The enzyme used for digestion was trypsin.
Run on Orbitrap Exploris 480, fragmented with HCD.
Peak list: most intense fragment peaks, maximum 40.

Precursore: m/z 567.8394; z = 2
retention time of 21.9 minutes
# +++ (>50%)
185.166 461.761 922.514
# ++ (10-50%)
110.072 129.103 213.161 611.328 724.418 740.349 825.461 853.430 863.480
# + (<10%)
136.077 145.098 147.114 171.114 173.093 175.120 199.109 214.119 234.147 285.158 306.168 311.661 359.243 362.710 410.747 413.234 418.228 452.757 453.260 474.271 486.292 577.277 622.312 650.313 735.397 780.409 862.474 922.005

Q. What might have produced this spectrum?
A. LVPTLHDALR (0.99)

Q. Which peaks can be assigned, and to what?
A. 110.07: immonium H, 171.11: int PT-CO, 175.12: y1, 185.17: a2, 199.11: int PT, 213.16: b2, 306.17: y5 2+, 359.24: y3, 362.71: y6 2+, 413.23: y7 2+, 452.76: y8-H2O 2+, 453.26: y8-H2O 2+ isotope, 461.76: y8 2+, 474.27: y4, 611.33: y5, 724.42: y6, 825.46: y7, 922.51: y8
Likely co-fragmented peptide: NNGKHALIIYDDLSK (3+), giving 147.11: y1, 234.15: y2, 622.31: b6, 735.40: b7, 740.35: y6, 853.43: y7